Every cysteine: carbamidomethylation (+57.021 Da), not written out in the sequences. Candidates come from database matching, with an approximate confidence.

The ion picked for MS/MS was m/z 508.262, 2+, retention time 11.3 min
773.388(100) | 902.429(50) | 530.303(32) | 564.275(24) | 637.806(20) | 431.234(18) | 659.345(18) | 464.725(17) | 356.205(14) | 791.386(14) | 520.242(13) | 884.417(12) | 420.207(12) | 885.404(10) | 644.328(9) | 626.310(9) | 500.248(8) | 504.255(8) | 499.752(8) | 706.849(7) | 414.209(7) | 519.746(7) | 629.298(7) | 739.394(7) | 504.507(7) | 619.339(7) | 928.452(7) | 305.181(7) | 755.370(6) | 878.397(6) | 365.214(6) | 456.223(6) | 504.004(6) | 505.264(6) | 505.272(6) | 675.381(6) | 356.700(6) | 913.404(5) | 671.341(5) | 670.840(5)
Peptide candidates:
#1 IENEVQQR [very strong]
Mods: none
Matched intensity: 50%
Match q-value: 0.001
Neutral mass: 1014.509 Da
Fragment annotation:
mz,ion
414.21,y3-NH3
431.23,y3
499.75,prec-NH3^2+
530.30,y4
659.35,y5
755.37,y6-H2O
773.39,y6
884.42,y7-H2O
885.40,y7-NH3
902.43,y7

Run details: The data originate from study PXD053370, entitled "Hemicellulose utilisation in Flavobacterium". Material from Flavobacterium sp. F52 was analysed. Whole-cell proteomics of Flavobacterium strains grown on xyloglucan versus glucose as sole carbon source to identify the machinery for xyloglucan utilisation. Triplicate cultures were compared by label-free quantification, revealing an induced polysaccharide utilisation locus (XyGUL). Recorded for this sample: strain: DSM2064 (UW101); material: whole cells; medium: minimal A medium with xyloglucan. The peptides come from proteins digested with trypsin. The instrument was Orbitrap Fusion.